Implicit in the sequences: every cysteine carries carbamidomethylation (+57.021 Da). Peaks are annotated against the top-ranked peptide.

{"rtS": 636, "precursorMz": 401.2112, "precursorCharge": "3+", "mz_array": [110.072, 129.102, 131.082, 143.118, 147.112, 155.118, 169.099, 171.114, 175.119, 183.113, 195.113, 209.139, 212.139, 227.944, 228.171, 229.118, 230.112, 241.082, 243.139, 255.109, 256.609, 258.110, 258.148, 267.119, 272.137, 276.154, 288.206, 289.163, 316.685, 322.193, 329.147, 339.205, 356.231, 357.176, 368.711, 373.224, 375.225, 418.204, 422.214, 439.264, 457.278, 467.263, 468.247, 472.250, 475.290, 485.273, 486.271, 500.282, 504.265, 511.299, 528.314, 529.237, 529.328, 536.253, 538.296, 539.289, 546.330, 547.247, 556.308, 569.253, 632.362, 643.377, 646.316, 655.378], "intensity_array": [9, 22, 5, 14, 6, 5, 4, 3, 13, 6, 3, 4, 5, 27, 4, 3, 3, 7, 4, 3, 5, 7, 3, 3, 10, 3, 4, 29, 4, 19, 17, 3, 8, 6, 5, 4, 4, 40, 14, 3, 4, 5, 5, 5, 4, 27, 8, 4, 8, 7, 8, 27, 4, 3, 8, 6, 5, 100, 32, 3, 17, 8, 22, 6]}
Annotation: int AV-28 at 143.118, int AV at 171.114, y1 at 175.119, b2 at 228.171, int VE at 229.118, int QE-28 at 230.112, b4^2+ at 243.139, int QE at 258.110, y2-17 at 272.137, y2 at 289.163, int QEA at 329.147, b3-17 at 339.205, b3 at 356.231, int VQE at 357.176, y3 at 418.204, a4 at 457.278, b4-18 at 467.263, b4-17 at 468.247, b4 at 485.273, a5 at 528.314, y4-18 at 529.237, b5-18 at 538.296, b5-17 at 539.289, y4 at 547.247, b5 at 556.308, y5 at 646.316, b6 at 655.378
Rank 1: KVQEAVEENR
Estimated confidence: 0.99
Next best: -
Modified residues: none
Elemental formula: C49H84N16O19
Calculated mass: 1200.6099 Da
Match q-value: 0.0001
Taxon: Mus musculus
Precursor neutral mass: 1200.612 Da

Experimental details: Species in the dataset: Mus musculus and Heterocephalus glaber. Recorded for this sample: extract: in-gel tryptic digest. Proteins were cut into peptides with trypsin. Peptides were fragmented with HCD and the spectra were recorded on Orbitrap Exploris 480.